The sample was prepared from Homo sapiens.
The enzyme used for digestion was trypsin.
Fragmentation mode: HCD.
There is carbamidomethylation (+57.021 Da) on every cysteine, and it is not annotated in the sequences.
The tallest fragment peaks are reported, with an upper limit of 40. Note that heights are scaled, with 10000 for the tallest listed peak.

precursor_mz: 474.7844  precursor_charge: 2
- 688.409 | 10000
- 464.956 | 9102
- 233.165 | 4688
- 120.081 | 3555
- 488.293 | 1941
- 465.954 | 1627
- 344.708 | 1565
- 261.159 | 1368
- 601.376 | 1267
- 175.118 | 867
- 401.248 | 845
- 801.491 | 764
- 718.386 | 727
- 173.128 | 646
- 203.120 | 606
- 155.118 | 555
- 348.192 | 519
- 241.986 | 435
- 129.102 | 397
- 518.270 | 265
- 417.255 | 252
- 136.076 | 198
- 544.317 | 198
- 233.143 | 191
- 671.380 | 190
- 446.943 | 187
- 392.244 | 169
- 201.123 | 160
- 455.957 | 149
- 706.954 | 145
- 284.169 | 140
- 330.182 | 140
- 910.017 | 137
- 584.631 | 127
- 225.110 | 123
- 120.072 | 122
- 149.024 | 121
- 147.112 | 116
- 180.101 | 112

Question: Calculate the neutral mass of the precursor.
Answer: The neutral mass is 947.554 Da, from (m/z − 1.00728) × 2.

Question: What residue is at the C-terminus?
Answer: R (arginine).

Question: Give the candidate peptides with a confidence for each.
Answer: FLSLANKR
Chance of being right: 99%

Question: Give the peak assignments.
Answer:
imm. F 120.081
LS-CO internal 173.128
y1 175.118
LS internal 201.123
a2 233.165
b2 261.159
b3-H2O 330.182
y6++ 344.708
b3 348.192
y7-H2O++ 392.244
y7++ 401.248
y3 417.255
y4 488.293
y5 601.376
y6-NH3 671.380
y6 688.409
y7 801.491

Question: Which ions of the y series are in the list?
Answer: y1, y3, y4, y5, y6 and y7.

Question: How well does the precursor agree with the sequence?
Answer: The theoretical m/z is 474.7849, which gives an error of -1.1 ppm.